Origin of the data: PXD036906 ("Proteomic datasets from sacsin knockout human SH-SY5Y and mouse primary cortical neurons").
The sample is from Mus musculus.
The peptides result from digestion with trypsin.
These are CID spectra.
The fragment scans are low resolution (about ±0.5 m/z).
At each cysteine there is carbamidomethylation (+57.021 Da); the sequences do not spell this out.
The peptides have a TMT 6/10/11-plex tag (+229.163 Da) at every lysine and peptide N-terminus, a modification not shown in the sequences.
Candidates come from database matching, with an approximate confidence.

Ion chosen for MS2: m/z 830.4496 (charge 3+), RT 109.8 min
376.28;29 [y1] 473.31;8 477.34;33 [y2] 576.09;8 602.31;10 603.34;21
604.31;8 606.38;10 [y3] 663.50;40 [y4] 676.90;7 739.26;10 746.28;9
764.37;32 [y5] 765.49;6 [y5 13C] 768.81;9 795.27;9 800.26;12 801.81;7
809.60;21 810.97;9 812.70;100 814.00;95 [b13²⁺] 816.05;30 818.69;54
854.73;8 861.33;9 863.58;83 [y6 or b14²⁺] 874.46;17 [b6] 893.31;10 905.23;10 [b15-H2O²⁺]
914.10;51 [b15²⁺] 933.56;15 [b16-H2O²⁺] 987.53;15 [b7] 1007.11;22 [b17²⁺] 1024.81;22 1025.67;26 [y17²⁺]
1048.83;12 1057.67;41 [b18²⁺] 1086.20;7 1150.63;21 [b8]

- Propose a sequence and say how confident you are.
  PLGTYILYGSSNMVTGETK [99%]

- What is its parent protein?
  Synaptic vesicle membrane protein VAT-1 homolog-like (Vat1l, Q80TB8), residues 266 to 284; it is shared, with other genes numbering 1.

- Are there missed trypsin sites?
  No missed sites.

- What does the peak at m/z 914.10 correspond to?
  m/z 914.10 is labelled b15²⁺, which refers to the first 15 residues (PLGTYILYGSSNMVT), charge 2+.

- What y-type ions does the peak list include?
  y1, y2, y3, y4, y5 and y17.